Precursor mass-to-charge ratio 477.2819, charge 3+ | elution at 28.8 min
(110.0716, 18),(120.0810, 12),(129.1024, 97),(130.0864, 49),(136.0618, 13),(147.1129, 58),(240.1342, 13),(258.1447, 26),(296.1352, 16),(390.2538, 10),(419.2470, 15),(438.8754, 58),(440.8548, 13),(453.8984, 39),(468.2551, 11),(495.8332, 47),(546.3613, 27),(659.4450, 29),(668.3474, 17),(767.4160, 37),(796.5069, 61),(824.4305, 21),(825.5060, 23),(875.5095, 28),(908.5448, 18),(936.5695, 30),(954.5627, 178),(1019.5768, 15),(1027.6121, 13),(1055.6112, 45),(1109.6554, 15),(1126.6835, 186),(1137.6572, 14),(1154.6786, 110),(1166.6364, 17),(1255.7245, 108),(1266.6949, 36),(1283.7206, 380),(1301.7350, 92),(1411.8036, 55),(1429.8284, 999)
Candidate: RLQPRKEFVEK [secure]
PTMs: none; Elemental formula: C64H108N20O17; Precursor error: +2.6 ppm; Intensity explained: 71%; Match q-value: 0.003; From protein: 2'-5'-oligoadenylate synthase 3 (OAS3, Q9Y6K5); Residues: 18-28; Species: Homo sapiens; Observed mass: 1428.824 Da; Stretches of unproven order: R1-K6
Annotated peaks:
mz,ion
120.0810,imm F
129.1024,y1-H2O+
130.0864,y1-NH3+
147.1129,y1+
258.1447,y2-H2O+
390.2538,b6++
908.5448,b7+
1027.6121,a8+
1055.6112,b8+
1126.6835,a9+
1137.6572,b9-NH3+
1154.6786,b9+
1255.7245,y10-H2O+
1266.6949,b10-NH3+
1283.7206,b10+
1429.8284,p+

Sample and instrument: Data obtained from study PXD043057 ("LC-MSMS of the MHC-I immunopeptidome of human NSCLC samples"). The sample derives from Homo sapiens. The sample: material: lung tumor tissue; clinical group: non-small cell lung carcinoma; extract: MHC class I immunoprecipitation (W6/32), eluted peptides. Peptides analyzed as is, no protease digest. The mass spectrometer was orbitrap.